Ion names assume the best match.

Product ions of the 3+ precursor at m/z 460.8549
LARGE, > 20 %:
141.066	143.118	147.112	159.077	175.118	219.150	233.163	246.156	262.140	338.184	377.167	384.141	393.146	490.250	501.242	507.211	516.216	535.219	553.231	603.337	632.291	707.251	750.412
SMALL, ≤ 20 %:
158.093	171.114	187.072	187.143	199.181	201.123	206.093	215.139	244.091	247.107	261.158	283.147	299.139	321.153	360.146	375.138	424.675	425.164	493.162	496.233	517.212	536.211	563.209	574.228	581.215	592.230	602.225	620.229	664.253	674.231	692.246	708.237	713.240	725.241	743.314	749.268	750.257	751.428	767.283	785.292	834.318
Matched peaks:
mz,ion
175.118,y1 +R
338.184,y2 +Y
501.242,y3 +Y
632.291,y4 +M
785.292,y5 +E(al)
393.146,y5++
516.216,y7++ +FV
187.072,b2 +GE
749.268,b6
158.093,y1-NH3
321.153,y2-NH3
767.283,y5-H2O
384.141,y5-H2O++
507.211,y7-H2O++
159.077,a2
563.209,int. YFVE(al)
Assignment: GEYFVEMYYR with an aluminium ion in place of three protons (+23.958 Da) (unlocalised)
Probability correct: 90%
Lower-ranked matches: n/a

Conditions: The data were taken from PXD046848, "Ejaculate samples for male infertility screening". Sample from Homo sapiens. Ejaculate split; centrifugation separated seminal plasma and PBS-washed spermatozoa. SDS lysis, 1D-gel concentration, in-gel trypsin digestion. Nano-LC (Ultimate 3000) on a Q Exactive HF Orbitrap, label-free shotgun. Conditions of this sample: material: whole ejaculate; clinical group: healthy normozoospermic fertile. Digestion protease: trypsin. Instrument of acquisition: Q Exactive HF.